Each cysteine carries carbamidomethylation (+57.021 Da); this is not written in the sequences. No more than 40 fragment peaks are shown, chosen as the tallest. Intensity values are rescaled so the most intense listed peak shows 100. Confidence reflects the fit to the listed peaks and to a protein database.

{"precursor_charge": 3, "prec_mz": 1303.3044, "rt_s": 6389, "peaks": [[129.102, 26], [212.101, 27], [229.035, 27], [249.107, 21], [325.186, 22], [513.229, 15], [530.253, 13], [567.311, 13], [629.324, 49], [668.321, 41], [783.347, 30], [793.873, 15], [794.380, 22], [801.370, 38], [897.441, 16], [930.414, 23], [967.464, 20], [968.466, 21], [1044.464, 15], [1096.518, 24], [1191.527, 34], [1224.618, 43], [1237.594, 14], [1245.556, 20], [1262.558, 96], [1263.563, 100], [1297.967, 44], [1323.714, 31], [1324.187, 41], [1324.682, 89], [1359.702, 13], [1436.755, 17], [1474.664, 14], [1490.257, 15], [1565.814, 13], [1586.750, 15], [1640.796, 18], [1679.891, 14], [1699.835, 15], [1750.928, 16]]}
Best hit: KDATNVGDEGGFAPNILENSEALELVKEAIDKAGYTE
Confidence: 90%
PTMs: none | Molecular formula: C169H267N43O63 | Calculated monoisotopic mass: 3906.9011 Da | Intensity explained: 67% | Bond coverage: 17 of 36 | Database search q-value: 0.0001 | Organism: Homo sapiens | Residues the ladder does not order: K1-N5, G7-D8, P14-I16, E18-L23, L25-V26, A29-I30, K32-Y35, T36-E37
Ion assignments: 249.107 y2, 668.321 y6, 783.347 y7, 967.464 y9, 1096.518 y10, 1224.618 y11, 1436.755 y13, 1565.814 y14, 530.253 b5, 629.324 b6, 801.370 b8, 930.414 b9, 1044.464 b11, 1191.527 b12, 1262.558 b13, 1586.750 b16, 793.873 b16^2, 1699.835 b17, 513.229 b5-NH3, 1245.556 b13-NH3, 212.101 int(PN), 325.186 int(PNI), 567.311 int(PNILE), 794.380 b16^2 isotope, 968.466 y9 isotope, 1263.563 b13 isotope

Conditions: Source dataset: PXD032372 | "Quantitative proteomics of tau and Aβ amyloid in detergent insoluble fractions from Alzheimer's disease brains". The sample derives from Homo sapiens. Sample conditions: material: frontal cortex; clinical group: Alzheimer's disease. The protease here was Lys-N. These are HCD spectra acquired on Orbitrap Eclipse.